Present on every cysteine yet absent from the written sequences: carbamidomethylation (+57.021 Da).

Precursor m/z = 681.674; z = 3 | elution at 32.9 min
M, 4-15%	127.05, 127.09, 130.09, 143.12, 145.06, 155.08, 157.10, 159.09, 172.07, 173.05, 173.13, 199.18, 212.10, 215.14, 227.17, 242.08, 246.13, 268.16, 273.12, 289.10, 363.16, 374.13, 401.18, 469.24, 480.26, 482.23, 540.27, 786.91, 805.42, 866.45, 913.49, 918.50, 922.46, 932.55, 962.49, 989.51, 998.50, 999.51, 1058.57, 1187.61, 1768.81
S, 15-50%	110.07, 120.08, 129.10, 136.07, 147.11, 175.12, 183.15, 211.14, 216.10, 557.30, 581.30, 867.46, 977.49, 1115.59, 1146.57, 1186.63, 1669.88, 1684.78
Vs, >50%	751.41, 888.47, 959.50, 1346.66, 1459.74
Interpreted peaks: 175.12: y1 +R, 482.23: y4 +SYG, 581.30: y5 +V, 751.41: y7 +GI, 888.47: y8 +H, 959.50: y9 +A, 1058.57: y10 +V, 1115.59: y11 +G, 1186.63: y12 +A, 1346.66: y13 +C, 1459.74: y14 +L, 786.91: y15^2 +L, 1669.88: y16 +P, 173.05: b2 +GD, 374.13: b5 +SGG, 242.08: b3-18, 145.06: a2, 127.09: internal GP-28, 129.10: internal GV-28, 155.08: internal GP, 157.10: internal GV, 183.15: internal PL-28, 199.18: internal LL-28, 211.14: internal PL, 212.10: internal GGP, 227.17: internal LL, 268.16: internal GPL, 289.10: internal CAG, 110.07: immonium H, 136.07: immonium Y
First choice: GDSGGPLLCAGVAHGIVSYGR
Match probability: 99%
Lower-ranked matches: nothing close
Modifications: only the fixed ones; Formula: C87H139N27O28S; Monoisotopic mass: 2042.0004 Da; Cleavages seen: 14 of 20; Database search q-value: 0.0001; Protein: Mast cell protease 4 (Mcpt4, P21812); Location: 200-220; Measured neutral mass: 2042.000 Da; Order not fixed by the main ion series: G1-D2, S3-G5, G15-I16, S18-G20

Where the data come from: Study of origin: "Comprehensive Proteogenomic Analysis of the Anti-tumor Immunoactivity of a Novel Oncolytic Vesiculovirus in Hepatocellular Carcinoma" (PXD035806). The sample derives from Mus musculus. Proteomic profiling of mouse tumor and tissue samples after treatment with the oncolytic Jurona virus in hepatocellular carcinoma models. Treated tumors are compared with PBS-injected controls, and some groups also received anti-PD-1. Sample conditions: extract: FFPE tissue, SDS lysis, FASP trypsin digestion. The protease used was trypsin. Spectrometer: Orbitrap Exploris 480.